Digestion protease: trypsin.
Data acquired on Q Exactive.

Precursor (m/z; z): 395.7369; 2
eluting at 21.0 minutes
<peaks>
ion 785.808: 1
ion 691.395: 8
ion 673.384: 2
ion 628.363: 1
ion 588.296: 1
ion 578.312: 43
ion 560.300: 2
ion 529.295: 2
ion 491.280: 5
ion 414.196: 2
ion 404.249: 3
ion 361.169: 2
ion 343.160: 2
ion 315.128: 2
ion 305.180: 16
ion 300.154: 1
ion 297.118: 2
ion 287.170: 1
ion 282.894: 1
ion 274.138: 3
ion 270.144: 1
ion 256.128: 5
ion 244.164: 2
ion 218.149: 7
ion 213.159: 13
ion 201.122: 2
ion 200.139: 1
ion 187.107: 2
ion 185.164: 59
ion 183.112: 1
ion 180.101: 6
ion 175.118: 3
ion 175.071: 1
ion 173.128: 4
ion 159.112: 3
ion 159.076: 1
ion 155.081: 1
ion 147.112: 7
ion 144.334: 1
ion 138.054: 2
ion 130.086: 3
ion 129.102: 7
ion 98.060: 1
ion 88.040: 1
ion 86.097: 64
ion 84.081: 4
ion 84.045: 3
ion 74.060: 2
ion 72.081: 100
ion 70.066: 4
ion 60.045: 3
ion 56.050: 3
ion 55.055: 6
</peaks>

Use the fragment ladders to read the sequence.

Given a precursor m/z of 395.7369 and a charge of 2+, the neutral mass equals 789.459 Da.

The y series goes from the C-terminus, and its starting value is water plus a proton (19.018):
y1 147.112: +128.094 = K
y2 218.149: +71.037 = A
y3 305.180: +87.031 = S
y4 404.249: +99.069 = V
y5 491.280: +87.031 = S
y6 578.312: +87.032 = S
y7 691.395: +113.083 = L/I
The gap from the last y ion to the whole peptide (MH+) is 99.07, which corresponds to V

The match is the peptide VLSSVSAK. Its calculated mass is 789.460 Da. Caveat: nothing in these steps tells L from I.

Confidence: high, 99%
Assignments: [(60.045, "imm S"), (72.081, "imm V"), (84.081, "imm K-NH3"), (86.097, "imm L/I"), (129.102, "y1-H2O"), (130.086, "y1-NH3"), (147.112, "y1"), (159.076, "int. SA"), (159.112, "int. SV-CO"), (175.071, "int. SS"), (185.164, "a2"), (187.107, "int. SV"), (200.139, "y2-H2O"), (201.122, "y2-NH3"), (213.159, "b2"), (218.149, "y2"), (256.128, "int. SSV-H2O"), (274.138, "int. SSV"), (287.170, "y3-H2O"), (305.180, "y3"), (361.169, "int. SSVS"), (404.249, "y4"), (491.280, "y5"), (560.300, "y6-H2O"), (578.312, "y6"), (673.384, "y7-H2O"), (691.395, "y7")]